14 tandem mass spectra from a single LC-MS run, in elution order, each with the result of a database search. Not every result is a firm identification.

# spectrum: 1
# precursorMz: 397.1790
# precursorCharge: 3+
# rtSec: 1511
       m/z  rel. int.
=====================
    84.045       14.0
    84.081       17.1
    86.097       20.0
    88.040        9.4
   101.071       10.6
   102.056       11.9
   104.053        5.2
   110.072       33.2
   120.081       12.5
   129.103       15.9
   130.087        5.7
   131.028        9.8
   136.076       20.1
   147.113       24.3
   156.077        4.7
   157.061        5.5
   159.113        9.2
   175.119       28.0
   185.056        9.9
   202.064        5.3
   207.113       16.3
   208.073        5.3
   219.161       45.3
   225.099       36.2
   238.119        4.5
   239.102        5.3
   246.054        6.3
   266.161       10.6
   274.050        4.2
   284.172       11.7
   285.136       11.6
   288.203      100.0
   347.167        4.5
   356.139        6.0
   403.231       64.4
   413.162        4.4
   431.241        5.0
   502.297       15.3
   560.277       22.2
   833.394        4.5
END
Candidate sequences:
1) SHMGEDTFHK at M+1 (99%)
Fragment assignments: 147.113 -> y1, 284.172 -> y2, 431.241 -> y3, 225.099 -> b2, 356.139 -> b3, 413.162 -> b4, 129.103 -> y1-H2O, 130.087 -> y1-NH3, 266.161 -> y2-H2O, 84.045 -> E-H2O immonium, 84.081 -> K-NH3 immonium, 88.040 -> D immonium, 102.056 -> E immonium, 104.053 -> M immonium, 110.072 -> H immonium, 120.081 -> F immonium

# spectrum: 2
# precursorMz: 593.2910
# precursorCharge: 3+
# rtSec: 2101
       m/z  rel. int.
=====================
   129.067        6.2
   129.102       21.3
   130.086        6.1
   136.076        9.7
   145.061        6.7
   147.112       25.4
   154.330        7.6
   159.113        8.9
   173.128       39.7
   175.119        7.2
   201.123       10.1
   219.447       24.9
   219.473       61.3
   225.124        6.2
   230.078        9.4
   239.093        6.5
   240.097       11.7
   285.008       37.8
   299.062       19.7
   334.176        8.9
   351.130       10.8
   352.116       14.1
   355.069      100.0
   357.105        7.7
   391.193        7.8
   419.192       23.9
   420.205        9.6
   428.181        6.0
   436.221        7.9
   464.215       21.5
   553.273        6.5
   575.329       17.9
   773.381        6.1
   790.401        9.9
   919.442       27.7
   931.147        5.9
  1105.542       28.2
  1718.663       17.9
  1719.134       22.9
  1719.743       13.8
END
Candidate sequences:
1) SGDNVTVSVENAK[+57.0215]SGEK (40%)
Fragment assignments: 147.112 -> y1, 420.205 -> y4, 790.401 -> y7, 919.442 -> y8, 1105.542 -> y10, 553.273 -> y10^2, 145.061 -> b2, 129.102 -> y1-H2O, 130.086 -> y1-NH3, 773.381 -> y7-NH3, 357.105 -> b4-NH3

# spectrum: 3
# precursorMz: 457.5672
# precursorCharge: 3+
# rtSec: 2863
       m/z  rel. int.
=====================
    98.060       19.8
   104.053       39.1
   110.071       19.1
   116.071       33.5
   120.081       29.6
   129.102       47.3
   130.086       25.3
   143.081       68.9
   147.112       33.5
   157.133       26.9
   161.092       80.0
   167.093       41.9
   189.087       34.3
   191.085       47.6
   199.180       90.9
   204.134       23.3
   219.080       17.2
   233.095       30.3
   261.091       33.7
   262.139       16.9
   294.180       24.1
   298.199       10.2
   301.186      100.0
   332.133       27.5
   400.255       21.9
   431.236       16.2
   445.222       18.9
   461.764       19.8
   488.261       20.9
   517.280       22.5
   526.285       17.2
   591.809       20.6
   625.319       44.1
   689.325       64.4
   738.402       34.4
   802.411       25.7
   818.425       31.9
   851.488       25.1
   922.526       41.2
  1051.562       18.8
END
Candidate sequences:
1) TSMEALIHH[+57.0215]FK (50%)
2) TSMEALIH[+57.0215]HFK (25%)
The peaks do not settle the modification site.
Fragment assignments, assuming the first: 147.112 -> y1, 294.180 -> y2, 488.261 -> y3, 625.319 -> y4, 738.402 -> y5, 851.488 -> y6, 922.526 -> y7, 461.764 -> y7^2, 1051.562 -> y8, 526.285 -> y8^2, 591.809 -> y9^2, 189.087 -> b2, 129.102 -> y1-H2O, 130.086 -> y1-NH3, 517.280 -> y8-H2O^2, 161.092 -> a2, 191.085 -> SM-CO internal, 219.080 -> SM internal, 233.095 -> ME-CO internal, 261.091 -> ME internal, 104.053 -> M immonium, 110.071 -> H immonium, 120.081 -> F immonium

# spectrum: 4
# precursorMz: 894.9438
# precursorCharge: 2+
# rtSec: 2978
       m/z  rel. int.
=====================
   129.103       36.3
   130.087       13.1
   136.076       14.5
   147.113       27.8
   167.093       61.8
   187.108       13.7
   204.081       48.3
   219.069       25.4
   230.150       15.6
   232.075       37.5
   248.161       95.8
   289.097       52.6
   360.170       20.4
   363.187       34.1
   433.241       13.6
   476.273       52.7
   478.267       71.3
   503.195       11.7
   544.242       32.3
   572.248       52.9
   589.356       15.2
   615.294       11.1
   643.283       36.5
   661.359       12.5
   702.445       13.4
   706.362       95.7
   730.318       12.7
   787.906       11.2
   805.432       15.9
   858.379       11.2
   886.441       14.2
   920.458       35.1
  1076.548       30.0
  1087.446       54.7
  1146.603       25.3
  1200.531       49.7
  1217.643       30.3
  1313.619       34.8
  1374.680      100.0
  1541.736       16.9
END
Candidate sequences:
1) DVYH[+57.0215]ASQNDLILDTK (75%)
Fragment assignments: 147.113 -> y1, 248.161 -> y2, 363.187 -> y3, 476.273 -> y4, 589.356 -> y5, 702.445 -> y6, 1146.603 -> y10, 1217.643 -> y11, 706.362 -> y12^2, 787.906 -> y13^2, 572.248 -> b4, 643.283 -> b5, 730.318 -> b6, 858.379 -> b7, 1087.446 -> b9, 1200.531 -> b10, 1313.619 -> b11, 1541.736 -> b13, 129.103 -> y1-H2O, 130.087 -> y1-NH3, 230.150 -> y2-H2O, 187.108 -> a2, 615.294 -> a5, 886.441 -> parent-NH3^2, 136.076 -> Y immonium

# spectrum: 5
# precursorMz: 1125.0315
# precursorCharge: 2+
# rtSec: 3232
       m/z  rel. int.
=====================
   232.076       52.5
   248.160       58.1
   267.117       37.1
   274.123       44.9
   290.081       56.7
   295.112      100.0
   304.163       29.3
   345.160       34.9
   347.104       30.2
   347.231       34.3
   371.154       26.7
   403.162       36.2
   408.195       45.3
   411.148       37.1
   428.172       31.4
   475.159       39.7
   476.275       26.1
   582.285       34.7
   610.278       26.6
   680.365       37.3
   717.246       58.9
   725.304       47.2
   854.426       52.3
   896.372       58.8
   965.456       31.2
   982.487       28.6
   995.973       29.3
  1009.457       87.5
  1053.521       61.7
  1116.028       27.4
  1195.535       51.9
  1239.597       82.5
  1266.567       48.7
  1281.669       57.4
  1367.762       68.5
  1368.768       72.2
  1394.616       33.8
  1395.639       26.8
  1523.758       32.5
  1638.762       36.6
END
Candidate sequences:
1) AC[+57.0215]IAGHDGNIWAQSSGFEVTK at M+1 (99%)
Fragment assignments: 248.160 -> y2, 347.231 -> y3, 476.275 -> y4, 680.365 -> y6, 854.426 -> y8, 982.487 -> y9, 1053.521 -> y10, 1239.597 -> y11, 1523.758 -> y14, 1638.762 -> y15, 232.076 -> b2, 345.160 -> b3, 610.278 -> b6, 725.304 -> b7, 896.372 -> b9, 1009.457 -> b10, 1195.535 -> b11, 1266.567 -> b12, 1394.616 -> b13, 965.456 -> y9-NH3, 582.285 -> a6, 1116.028 -> parent-NH3^2, 274.123 -> C[+57.0215]I internal

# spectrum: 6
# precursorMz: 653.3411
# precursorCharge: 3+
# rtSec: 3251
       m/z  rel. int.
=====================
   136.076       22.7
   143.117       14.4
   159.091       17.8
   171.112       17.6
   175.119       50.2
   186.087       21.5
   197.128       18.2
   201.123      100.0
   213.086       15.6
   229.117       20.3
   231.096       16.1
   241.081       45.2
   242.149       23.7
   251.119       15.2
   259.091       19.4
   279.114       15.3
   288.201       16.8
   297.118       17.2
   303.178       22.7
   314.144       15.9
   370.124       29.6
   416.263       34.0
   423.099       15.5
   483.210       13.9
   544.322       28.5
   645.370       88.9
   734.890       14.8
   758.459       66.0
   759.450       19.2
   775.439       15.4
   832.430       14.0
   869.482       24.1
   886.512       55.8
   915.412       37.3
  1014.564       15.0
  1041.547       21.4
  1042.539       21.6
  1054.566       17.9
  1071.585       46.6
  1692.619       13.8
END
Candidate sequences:
1) EEELSGLQGQQLTQLQR at M+1 (99%)
Fragment assignments: 175.119 -> y1, 303.178 -> y2, 416.263 -> y3, 544.322 -> y4, 645.370 -> y5, 758.459 -> y6, 886.512 -> y7, 1014.564 -> y8, 1071.585 -> y9, 259.091 -> b2, 869.482 -> y7-NH3, 1054.566 -> y9-NH3, 241.081 -> b2-H2O, 370.124 -> b3-H2O, 483.210 -> b4-H2O, 231.096 -> a2, 143.117 -> GL-CO internal, 171.112 -> GL internal, 186.087 -> QG internal, 201.123 -> LS internal, 242.149 -> LQ internal, 314.144 -> QGQ internal

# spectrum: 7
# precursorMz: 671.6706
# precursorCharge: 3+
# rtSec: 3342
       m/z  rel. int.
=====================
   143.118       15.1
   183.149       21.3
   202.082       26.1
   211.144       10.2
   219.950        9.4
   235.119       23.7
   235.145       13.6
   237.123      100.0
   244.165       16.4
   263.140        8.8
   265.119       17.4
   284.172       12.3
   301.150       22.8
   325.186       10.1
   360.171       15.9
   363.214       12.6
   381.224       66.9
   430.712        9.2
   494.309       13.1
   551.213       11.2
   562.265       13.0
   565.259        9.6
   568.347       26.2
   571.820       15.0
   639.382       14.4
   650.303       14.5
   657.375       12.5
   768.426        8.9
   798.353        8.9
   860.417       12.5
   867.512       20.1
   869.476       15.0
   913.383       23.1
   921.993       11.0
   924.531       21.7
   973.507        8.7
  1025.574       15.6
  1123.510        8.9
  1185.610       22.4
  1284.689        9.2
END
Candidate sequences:
1) TYSNVYVC[+57.0215]TGPLYLPHK at M+1 (99%)
Fragment assignments: 284.172 -> y2, 381.224 -> y3, 494.309 -> y4, 657.375 -> y5, 867.512 -> y7, 924.531 -> y8, 1025.574 -> y9, 1185.610 -> y10, 1284.689 -> y11, 265.119 -> b2, 565.259 -> b5, 363.214 -> y3-H2O, 237.123 -> a2, 183.149 -> PL-CO internal, 202.082 -> SN internal, 211.144 -> PL internal, 235.119 -> PH internal, 235.145 -> VY-CO internal, 263.140 -> VY internal, 301.150 -> SNV internal

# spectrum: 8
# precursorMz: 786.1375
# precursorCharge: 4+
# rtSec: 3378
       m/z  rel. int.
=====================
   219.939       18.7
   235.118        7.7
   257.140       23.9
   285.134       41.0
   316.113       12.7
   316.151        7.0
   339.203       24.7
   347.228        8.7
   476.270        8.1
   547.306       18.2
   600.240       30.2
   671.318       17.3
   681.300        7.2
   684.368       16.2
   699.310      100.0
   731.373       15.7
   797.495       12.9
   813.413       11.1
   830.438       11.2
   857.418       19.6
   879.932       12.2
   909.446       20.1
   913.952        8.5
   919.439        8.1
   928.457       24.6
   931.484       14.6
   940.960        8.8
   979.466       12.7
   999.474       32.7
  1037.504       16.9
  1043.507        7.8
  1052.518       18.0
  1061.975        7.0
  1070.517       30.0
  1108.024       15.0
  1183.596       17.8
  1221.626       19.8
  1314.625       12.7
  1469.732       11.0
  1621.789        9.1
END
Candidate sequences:
1) HFGEEVPLQFTPHGHLMLAGEEHAESLK at M+1 (99%)
Fragment assignments: 347.228 -> y3, 476.270 -> y4, 547.306 -> y5, 684.368 -> y6, 813.413 -> y7, 999.474 -> y9, 1070.517 -> y10, 1183.596 -> y11, 1314.625 -> y12, 1621.789 -> y15, 879.932 -> y16^2, 928.457 -> y17^2, 1052.518 -> y19^2, 1221.626 -> y22^2, 285.134 -> b2, 600.240 -> b5, 699.310 -> b6, 909.446 -> b8, 1037.504 -> b9, 857.418 -> b15^2, 913.952 -> b16^2, 979.466 -> b17^2, 1043.507 -> y19-H2O^2, 1108.024 -> y20-NH3^2, 681.300 -> b6-H2O, 257.140 -> a2, 671.318 -> a6, 235.118 -> PH internal, 316.113 -> GEE internal, 339.203 -> PLQ internal

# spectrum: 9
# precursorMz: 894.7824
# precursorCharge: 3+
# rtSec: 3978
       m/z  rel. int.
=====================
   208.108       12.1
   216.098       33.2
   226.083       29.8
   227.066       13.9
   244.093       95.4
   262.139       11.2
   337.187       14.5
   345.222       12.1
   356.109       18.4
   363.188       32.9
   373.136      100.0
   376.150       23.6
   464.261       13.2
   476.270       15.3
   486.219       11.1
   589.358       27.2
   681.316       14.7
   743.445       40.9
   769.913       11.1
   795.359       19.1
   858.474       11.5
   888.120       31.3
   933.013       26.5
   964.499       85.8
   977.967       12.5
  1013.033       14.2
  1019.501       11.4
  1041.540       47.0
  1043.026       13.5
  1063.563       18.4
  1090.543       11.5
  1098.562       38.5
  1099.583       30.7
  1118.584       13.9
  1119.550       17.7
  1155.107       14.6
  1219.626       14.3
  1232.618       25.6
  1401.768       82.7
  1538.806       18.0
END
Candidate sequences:
1) NEELNGC[+57.0215]GGVIHPQLVPYDLLTDK at M+1 (99%)
Fragment assignments: 262.139 -> y2, 363.188 -> y3, 476.270 -> y4, 589.358 -> y5, 964.499 -> y8, 1063.563 -> y9, 1401.768 -> y12, 1538.806 -> y13, 769.913 -> y13^2, 933.013 -> y17^2, 1013.033 -> y18^2, 1041.540 -> y19^2, 1098.562 -> y20^2, 1155.107 -> y21^2, 1219.626 -> y22^2, 244.093 -> b2, 373.136 -> b3, 486.219 -> b4, 226.083 -> b2-H2O, 227.066 -> b2-NH3, 356.109 -> b3-NH3, 216.098 -> a2, 376.150 -> PYD internal

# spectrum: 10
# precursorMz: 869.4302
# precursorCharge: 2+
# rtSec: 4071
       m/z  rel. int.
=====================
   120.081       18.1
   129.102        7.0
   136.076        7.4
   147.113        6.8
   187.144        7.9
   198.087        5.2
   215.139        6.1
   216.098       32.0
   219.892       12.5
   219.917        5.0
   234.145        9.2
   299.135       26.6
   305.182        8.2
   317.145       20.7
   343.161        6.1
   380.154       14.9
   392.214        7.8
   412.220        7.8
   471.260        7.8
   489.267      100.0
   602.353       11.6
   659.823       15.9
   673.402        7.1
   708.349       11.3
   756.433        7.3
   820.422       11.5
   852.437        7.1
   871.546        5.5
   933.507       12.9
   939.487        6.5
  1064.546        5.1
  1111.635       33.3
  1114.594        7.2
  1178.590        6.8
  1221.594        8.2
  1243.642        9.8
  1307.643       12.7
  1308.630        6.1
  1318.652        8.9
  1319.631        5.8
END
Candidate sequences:
1) TNTIENMLM[+15.9949]ALPSASK at M+1 (99%)
Fragment assignments: 147.113 -> y1, 234.145 -> y2, 305.182 -> y3, 392.214 -> y4, 489.267 -> y5, 602.353 -> y6, 820.422 -> y8, 933.507 -> y9, 1064.546 -> y10, 1178.590 -> y11, 1307.643 -> y12, 216.098 -> b2, 317.145 -> b3, 129.102 -> y1-H2O, 471.260 -> y5-H2O, 1114.594 -> y11-CH4SO, 1243.642 -> y12-CH4SO, 198.087 -> b2-H2O, 299.135 -> b3-H2O, 412.220 -> b4-H2O, 187.144 -> TI-CO internal, 215.139 -> TI internal, 343.161 -> PSAS internal

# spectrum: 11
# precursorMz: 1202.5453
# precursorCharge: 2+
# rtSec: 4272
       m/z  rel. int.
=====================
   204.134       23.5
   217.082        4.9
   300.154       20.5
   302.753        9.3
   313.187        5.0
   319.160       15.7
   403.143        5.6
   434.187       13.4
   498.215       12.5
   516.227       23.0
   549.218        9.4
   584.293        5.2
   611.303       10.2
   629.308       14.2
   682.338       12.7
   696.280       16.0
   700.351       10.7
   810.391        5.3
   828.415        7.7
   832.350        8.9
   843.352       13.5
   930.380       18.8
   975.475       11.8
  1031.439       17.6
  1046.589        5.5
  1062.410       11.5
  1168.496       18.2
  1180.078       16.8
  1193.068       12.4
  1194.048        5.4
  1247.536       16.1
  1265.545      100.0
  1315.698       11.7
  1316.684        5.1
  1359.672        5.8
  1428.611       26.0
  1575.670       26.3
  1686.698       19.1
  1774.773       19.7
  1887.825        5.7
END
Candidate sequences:
1) TDIGELAQFYPHTSFFDDDGK at M+1 (99%)
Fragment assignments: 204.134 -> y2, 319.160 -> y3, 434.187 -> y4, 549.218 -> y5, 696.280 -> y6, 843.352 -> y7, 930.380 -> y8, 1031.439 -> y9, 1168.496 -> y10, 1265.545 -> y11, 1428.611 -> y12, 1575.670 -> y13, 1774.773 -> y15, 1887.825 -> y16, 217.082 -> b2, 516.227 -> b5, 629.308 -> b6, 700.351 -> b7, 828.415 -> b8, 975.475 -> b9, 1247.536 -> y11-H2O, 1686.698 -> y14-NH3, 498.215 -> b5-H2O, 611.303 -> b6-H2O, 682.338 -> b7-H2O, 810.391 -> b8-H2O, 300.154 -> IGE internal, 313.187 -> LAQ internal

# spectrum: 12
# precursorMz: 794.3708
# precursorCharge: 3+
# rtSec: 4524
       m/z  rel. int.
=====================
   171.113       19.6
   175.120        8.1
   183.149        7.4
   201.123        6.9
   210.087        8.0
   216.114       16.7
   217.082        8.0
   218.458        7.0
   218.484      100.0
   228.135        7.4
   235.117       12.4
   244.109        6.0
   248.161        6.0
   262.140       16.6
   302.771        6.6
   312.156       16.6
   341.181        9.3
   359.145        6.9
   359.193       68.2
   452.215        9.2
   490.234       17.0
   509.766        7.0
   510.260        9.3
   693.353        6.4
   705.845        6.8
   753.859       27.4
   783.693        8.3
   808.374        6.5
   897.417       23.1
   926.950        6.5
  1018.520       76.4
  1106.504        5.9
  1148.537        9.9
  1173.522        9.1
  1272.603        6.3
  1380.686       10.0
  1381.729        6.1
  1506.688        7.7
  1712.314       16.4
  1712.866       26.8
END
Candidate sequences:
1) VAGWDTPFPHVFEPFYMPDK at M+1 (90%)
Fragment assignments: 262.140 -> y2, 359.193 -> y3, 490.234 -> y4, 897.417 -> y7, 1173.522 -> y9, 1272.603 -> y10, 753.859 -> y12^2, 171.113 -> b2, 228.135 -> b3, 341.181 -> y3-H2O

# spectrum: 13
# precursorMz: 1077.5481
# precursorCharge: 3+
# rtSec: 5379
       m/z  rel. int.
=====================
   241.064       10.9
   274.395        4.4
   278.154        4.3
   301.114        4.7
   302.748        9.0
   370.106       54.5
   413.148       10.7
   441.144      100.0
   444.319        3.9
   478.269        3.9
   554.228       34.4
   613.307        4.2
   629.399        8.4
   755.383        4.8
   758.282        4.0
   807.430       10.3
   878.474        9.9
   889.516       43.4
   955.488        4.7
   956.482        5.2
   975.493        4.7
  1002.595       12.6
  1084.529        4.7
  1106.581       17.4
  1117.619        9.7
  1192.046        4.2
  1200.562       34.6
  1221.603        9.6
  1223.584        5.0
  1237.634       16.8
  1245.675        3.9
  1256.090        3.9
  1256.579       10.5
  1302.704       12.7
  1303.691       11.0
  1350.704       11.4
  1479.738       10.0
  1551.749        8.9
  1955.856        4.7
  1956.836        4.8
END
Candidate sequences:
1) LSNLEHLALDMIEAGGDFGQDLPYGQALIK at M+2 (90%)
Fragment assignments: 444.319 -> y4, 629.399 -> y6, 889.516 -> y8, 1002.595 -> y9, 1117.619 -> y10, 1245.675 -> y11, 1302.704 -> y12, 807.430 -> b7, 878.474 -> b8, 1106.581 -> b10, 1237.634 -> b11, 1350.704 -> b12, 1479.738 -> b13, 301.114 -> GQD internal

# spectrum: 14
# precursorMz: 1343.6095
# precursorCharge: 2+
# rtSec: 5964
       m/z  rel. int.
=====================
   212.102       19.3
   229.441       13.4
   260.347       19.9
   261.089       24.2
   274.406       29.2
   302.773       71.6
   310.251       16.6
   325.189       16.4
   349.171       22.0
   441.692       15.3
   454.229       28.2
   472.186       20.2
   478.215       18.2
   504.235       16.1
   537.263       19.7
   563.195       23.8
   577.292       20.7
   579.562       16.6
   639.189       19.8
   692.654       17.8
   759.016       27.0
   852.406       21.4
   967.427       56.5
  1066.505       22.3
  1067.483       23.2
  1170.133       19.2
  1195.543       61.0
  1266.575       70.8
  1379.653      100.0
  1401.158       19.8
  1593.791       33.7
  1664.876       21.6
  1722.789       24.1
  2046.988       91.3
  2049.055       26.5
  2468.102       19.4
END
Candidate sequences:
1) MESC[+57.0215]MPNLETILAEVDQFVESDK at M+1 (99%)
Fragment assignments: 349.171 -> y3, 478.215 -> y4, 577.292 -> y5, 852.406 -> y7, 967.427 -> y8, 1066.505 -> y9, 1195.543 -> y10, 1266.575 -> y11, 1379.653 -> y12, 1593.791 -> y14, 2046.988 -> y18, 261.089 -> b2, 639.189 -> b5, 212.102 -> PN internal, 454.229 -> PNLE internal

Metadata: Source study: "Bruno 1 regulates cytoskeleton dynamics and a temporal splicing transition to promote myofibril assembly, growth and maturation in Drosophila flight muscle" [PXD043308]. The sample was prepared from Drosophila melanogaster. Sample details: material: flight muscle. Enzyme: trypsin. Data were collected with HCD fragmentation on Q Exactive HF.